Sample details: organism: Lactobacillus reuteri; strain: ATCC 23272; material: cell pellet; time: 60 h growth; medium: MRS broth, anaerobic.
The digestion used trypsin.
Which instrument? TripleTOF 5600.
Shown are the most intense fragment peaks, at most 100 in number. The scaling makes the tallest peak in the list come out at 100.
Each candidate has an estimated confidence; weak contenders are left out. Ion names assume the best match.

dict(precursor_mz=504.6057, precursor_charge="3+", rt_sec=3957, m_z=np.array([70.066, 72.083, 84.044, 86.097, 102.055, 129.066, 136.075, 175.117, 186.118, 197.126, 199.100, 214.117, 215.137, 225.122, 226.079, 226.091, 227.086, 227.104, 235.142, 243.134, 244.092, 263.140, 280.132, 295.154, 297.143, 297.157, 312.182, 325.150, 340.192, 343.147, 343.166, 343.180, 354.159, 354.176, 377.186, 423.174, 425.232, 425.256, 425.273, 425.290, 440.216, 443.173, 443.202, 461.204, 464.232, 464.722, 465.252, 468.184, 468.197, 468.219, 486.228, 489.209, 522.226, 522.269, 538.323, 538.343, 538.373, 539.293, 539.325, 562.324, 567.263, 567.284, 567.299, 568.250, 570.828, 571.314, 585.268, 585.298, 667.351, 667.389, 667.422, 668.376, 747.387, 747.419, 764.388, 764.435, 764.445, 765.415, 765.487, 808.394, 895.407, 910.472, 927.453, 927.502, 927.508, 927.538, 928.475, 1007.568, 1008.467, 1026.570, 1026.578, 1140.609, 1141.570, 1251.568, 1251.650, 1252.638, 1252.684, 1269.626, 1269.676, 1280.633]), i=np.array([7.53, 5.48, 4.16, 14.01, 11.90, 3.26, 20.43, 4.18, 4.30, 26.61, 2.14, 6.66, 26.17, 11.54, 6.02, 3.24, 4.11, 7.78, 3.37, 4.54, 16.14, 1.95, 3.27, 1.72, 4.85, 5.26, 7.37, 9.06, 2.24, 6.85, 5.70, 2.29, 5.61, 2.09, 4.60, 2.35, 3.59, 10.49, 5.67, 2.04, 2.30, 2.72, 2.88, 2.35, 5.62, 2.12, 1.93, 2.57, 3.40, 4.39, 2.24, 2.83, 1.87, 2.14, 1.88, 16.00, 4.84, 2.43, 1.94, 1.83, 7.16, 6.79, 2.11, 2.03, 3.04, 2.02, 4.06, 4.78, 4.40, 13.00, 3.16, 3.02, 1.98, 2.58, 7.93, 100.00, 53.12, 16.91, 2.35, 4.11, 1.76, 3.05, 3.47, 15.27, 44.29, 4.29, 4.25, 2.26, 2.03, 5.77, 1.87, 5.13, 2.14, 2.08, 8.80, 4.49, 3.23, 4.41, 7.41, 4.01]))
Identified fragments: 175.12 = y1 +R; 312.18 = y2 +H; 425.26 = y3 +L; 538.34 = y4 +I; 667.39 = y5 +E; 764.45 = y6 +P; 927.50 = y7 +Y; 1026.57 = y8 +V; 1140.61 = y9 +N; 570.83 = y9++; 1269.68 = y10 +E; 243.13 = b2 +EI; 486.23 = b4 +EN; 585.30 = b5 +V; 295.15 = y2-NH3; 747.42 = y6-NH3; 910.47 = y7-NH3; 1251.65 = y10-H2O; 1252.64 = y10-NH3; 225.12 = b2-H2O; 354.16 = b3-H2O; 468.22 = b4-H2O; 567.28 = b5-H2O; 568.25 = b5-NH3; 102.06 = a1; 215.14 = a2; 325.15 = internal-ENV-H2O; 340.19 = internal-PEI; 343.17 = internal-ENV; 377.19 = internal-NVY; 70.07 = Imm-P; 72.08 = Imm-V; 84.04 = Imm-E-H2O; 86.10 = Imm-L/I; 136.08 = Imm-Y
Proposed peptide: EIENVYPEILHR [99%]
Modified residues: none
Chemical formula: C68H106N18O21
Calculated mass: 1510.7780 Da
Precursor mass error: +11.4 ppm
Cleavages seen: 10 of 11
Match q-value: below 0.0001
Protein match: Arginine deiminase (arcA, A5VIN9)
Residues: 25-36
Species: Limosilactobacillus reuteri
Precursor neutral mass: 1510.795 Da
Order not shown by the fragments: E1-I2